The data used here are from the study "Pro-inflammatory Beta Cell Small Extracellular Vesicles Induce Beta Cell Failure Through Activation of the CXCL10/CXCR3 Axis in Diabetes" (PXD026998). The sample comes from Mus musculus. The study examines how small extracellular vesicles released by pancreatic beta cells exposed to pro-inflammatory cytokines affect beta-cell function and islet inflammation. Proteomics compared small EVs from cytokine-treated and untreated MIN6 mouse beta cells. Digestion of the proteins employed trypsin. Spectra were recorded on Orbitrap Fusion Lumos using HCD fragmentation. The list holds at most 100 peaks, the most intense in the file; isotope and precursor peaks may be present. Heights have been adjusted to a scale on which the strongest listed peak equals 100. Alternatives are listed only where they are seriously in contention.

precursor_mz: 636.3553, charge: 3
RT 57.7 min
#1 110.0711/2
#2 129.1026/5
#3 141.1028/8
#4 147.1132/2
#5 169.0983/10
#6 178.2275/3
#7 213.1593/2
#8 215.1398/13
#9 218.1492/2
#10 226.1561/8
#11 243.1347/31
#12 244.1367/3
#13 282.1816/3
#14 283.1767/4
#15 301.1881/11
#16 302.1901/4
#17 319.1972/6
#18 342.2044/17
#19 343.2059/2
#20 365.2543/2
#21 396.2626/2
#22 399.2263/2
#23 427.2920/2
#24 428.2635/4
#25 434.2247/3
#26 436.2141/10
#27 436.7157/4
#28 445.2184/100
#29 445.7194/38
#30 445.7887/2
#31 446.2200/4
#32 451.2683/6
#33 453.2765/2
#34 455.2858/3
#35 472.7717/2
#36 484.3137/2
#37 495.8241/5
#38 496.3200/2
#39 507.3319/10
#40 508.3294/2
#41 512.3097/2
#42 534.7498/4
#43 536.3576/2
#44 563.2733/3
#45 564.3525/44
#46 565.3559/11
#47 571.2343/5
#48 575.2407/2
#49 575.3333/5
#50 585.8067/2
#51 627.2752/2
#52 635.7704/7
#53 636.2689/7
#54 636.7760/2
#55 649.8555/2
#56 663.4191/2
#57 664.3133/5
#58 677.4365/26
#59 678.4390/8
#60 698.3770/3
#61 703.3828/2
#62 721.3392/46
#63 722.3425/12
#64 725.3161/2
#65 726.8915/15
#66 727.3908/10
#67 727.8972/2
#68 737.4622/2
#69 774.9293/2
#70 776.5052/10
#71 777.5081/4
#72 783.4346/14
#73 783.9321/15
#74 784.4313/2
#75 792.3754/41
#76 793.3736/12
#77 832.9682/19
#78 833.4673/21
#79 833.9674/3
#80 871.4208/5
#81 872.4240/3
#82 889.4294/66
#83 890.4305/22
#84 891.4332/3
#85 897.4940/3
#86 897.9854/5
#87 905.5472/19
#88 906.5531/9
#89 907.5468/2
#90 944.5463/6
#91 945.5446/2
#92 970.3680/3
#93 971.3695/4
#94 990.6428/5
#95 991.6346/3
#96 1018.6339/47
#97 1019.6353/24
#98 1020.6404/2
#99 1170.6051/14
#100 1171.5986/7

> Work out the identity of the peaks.
129.10	y1-H2O
141.10	PA-CO internal
147.11	y1
169.10	PA internal
213.16	VL internal
215.14	a2
218.15	y2
226.16	PK internal
243.13	b2
244.14	b2 iso1
282.18	PAL internal
283.18	GPK internal
301.19	y3-H2O
302.19	y3-H2O iso1
319.20	y3
342.20	b3
343.21	b3 iso1
396.26	LGPK internal
399.23	EVLG internal
427.29	a4
434.22	y4
436.21	y9-H2O²⁺
436.72	y9-H2O²⁺ iso1
445.22	y9²⁺
445.72	y9²⁺ iso1
446.22	y9²⁺ iso2
453.28	b9²⁺
455.29	b4
484.31	a5
507.33	PKPAL internal
512.31	b5
563.27	y5
571.23	PAGTED internal
585.81	y12²⁺
649.86	y13²⁺
664.31	y6
698.38	y14²⁺
721.34	y7
722.34	y7 iso1
726.89	y15²⁺
727.39	y15²⁺ iso1
727.90	y15²⁺ iso2
737.46	b7
783.43	y16²⁺
783.93	y16²⁺ iso1
784.43	y16²⁺ iso2
792.38	y8
793.37	y8 iso1
832.97	y17²⁺
833.47	y17²⁺ iso1
833.97	y17²⁺ iso2
871.42	y9-H2O
872.42	y9-H2O iso1
889.43	y9
890.43	y9 iso1
891.43	y9 iso2
897.49	y18²⁺
905.55	b9
906.55	b9 iso1
990.64	a10
1018.63	b10
1019.64	b10 iso1
1020.64	b10 iso2
1170.61	y12
1171.60	y12 iso1

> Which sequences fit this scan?
LEVLGPKPALPAGTEDTAK (prob. 0.99)

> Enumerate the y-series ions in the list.
y1, y2, y3, y4, y5, y6, y7, y8, y9, y12, y13, y14, y15, y16, y17 and y18.